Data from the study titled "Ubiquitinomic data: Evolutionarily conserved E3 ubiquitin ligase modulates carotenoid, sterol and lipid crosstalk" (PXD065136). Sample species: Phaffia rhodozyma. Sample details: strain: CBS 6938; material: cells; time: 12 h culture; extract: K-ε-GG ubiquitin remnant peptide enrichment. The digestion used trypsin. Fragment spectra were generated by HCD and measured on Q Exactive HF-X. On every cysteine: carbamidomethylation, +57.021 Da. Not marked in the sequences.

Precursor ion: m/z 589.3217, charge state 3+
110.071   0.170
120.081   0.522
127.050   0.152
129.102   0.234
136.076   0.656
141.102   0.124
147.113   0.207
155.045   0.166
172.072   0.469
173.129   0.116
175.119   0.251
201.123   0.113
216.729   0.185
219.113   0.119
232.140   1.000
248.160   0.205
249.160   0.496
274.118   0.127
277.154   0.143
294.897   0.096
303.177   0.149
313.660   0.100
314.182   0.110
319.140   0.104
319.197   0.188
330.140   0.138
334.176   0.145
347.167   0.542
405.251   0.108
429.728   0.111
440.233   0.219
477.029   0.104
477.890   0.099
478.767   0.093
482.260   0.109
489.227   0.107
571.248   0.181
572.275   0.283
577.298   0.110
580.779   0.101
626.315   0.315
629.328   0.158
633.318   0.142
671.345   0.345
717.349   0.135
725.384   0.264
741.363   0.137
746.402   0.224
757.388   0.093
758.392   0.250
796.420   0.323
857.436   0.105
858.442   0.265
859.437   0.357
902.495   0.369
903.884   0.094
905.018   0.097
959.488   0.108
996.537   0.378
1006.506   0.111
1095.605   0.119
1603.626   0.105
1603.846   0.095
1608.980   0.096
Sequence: K[+114.0429]AGSNVVSLAVWHGAR (99%)
PTMs: a diglycine remnant of ubiquitin on K1
Monoisotopic mass: 1764.9383 Da
Precursor mass error: +2.8 ppm
Explained intensity: 24%
Bonds covered: 10 of 15
Source protein: Alpha-1,3-glucosyltransferase (A0A0F7SYB2)
Species: Phaffia rhodozyma
Neutral mass: 1764.943 Da
Assignments:
imm. H 110.071
y1 175.119
y3 303.177
y5(2+) 313.660
b2 314.182
internal-AGSN 330.140
y4 440.233
b5 572.275
y5 626.315
b6 671.345
y6 725.384
y7 796.420
y9 996.537
y10 1095.605
Probably co-isolated: GNFTQFYATK (2+, m/z 588.79): y1 147.113, b2 172.072, y2 248.160, b3 319.140, y3 319.197, y4 482.260, y5 629.328, y6 757.388